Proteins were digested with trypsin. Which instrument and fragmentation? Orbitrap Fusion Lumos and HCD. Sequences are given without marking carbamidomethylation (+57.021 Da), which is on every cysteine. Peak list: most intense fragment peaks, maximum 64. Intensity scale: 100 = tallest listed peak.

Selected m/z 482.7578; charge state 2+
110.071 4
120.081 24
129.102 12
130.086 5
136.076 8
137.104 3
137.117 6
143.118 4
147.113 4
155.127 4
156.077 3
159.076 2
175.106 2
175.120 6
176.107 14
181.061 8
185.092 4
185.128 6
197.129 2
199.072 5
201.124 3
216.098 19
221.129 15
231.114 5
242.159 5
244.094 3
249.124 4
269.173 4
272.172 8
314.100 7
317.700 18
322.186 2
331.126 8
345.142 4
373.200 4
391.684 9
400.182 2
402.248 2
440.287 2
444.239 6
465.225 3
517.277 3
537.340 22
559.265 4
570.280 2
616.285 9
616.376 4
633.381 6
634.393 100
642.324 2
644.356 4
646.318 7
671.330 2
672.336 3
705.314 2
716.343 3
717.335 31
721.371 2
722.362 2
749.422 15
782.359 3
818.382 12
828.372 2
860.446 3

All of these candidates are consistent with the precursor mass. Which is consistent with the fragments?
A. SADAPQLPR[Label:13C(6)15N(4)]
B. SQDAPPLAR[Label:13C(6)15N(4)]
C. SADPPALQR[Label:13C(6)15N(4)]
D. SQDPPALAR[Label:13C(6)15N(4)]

D, peptide SQDPPALAR[Label:13C(6)15N(4)]. The number of matched b and y ions is 3 for A, 6 for B, 2 for C and 9 for D.

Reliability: confident
Identified fragments: 185.128 y1, 199.072 b2-NH3, 216.098 b2, 244.094 internal-QD, 269.173 y5++, 314.100 b3-NH3, 317.700 y6++, 331.126 b3, 440.287 y4, 537.340 y5, 634.393 y6, 749.422 y7, 860.446 y8-NH3